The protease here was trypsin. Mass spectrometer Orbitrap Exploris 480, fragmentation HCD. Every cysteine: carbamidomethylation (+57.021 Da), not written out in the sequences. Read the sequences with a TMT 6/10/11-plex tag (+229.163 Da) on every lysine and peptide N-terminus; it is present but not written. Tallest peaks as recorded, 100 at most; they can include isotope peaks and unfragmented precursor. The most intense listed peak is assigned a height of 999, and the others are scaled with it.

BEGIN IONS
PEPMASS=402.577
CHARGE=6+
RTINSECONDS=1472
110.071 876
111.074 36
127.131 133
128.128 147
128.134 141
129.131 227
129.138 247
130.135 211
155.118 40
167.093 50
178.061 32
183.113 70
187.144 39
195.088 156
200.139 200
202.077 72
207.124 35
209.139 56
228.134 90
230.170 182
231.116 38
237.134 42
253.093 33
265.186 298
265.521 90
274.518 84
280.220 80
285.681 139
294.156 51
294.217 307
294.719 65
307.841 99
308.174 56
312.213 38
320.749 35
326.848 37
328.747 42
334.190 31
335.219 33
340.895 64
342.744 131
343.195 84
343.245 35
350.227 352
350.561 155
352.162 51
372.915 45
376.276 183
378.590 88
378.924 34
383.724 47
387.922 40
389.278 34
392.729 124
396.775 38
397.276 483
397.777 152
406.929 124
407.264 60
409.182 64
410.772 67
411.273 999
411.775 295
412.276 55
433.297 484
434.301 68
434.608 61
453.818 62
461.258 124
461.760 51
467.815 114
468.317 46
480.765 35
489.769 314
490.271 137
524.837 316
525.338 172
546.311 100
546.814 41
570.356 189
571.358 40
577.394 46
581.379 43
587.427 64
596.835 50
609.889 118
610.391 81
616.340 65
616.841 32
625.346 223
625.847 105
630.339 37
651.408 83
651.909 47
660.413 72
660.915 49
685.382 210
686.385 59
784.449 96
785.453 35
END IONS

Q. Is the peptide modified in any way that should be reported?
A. None.

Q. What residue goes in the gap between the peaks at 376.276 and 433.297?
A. Gap: 57.021 | Match: glycine (G) | Residue mass: 57.021

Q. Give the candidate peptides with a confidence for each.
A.
1. KPHLNIGTIGHVDHGK	0.99

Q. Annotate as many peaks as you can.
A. y1 +K = 376.28 | y2 +G = 433.30 | y3 +H = 570.36 | y3^2+ = 285.68 | y4 +D = 685.38 | y4^2+ = 343.20 | y5 +V = 784.45 | y5^2+ = 392.73 | y6^2+ +H = 461.26 | y6^3+ = 307.84 | y7^2+ +G = 489.77 | y7^3+ = 326.85 | y8^2+ +I = 546.31 | y9^2+ +T = 596.84 | y10^2+ +G = 625.35 | b1 +K = 587.43 | b1^2+ = 294.22 | b2^2+ +P = 342.74 | b3^2+ +H = 411.27 | b3^3+ = 274.52 | b4^2+ +L = 467.82 | b4^3+ = 312.21 | b5^2+ +N = 524.84 | b5^3+ = 350.23 | b6^2+ +I = 581.38 | b6^3+ = 387.92 | b7^2+ +G = 609.89 | b7^3+ = 406.93 | b8^2+ +T = 660.41 | y4-H2O^2+ = 334.19 | y5-H2O^2+ = 383.72 | y7-H2O^2+ = 480.77 | y10-H2O^2+ = 616.34 | b8-H2O^2+ = 651.41 | int(GH-CO) = 167.09 | int(GH) = 195.09 | int(LN-CO) = 200.14 | int(HV-CO) = 209.14 | int(LN) = 228.13 | int(HV) = 237.13 | int(DH) = 253.09 | int(GHV) = 294.16 | int(IGH) = 308.17 | int(HVD) = 352.16 | int(GHVD) = 409.18 | imm. H = 110.07 | cleaved tag = 230.17 | tag reporter = 127.13 | tag reporter = 128.13 | tag reporter = 128.13 | tag reporter = 129.13 | tag reporter = 129.14 | tag reporter = 130.14 | imm. H iso1 = 111.07 | b1^2+ iso1 = 294.72 | b2^2+ iso1 = 343.25 | b5^3+ iso1 = 350.56 | b7^3+ iso1 = 407.26 | b3^2+ iso1 = 411.78 | b3^2+ iso2 = 412.28 | y2 iso1 = 434.30 | y6^2+ iso1 = 461.76 | b4^2+ iso1 = 468.32 | y7^2+ iso1 = 490.27 | b5^2+ iso1 = 525.34 | y8^2+ iso1 = 546.81 | y3 iso1 = 571.36 | b7^2+ iso1 = 610.39 | y10-H2O^2+ iso1 = 616.84 | y10^2+ iso1 = 625.85 | b8-H2O^2+ iso1 = 651.91 | b8^2+ iso1 = 660.92 | y4 iso1 = 686.39 | y5 iso1 = 785.45

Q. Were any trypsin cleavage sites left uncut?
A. Missed cleavages: none.

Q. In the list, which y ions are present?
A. y1, y2, y3, y4, y5, y6, y7, y8, y9 and y10.

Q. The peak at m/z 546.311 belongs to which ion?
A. m/z 546.311 is y8^2+: the last 8 residues (IGHVDHGK), charge 2+.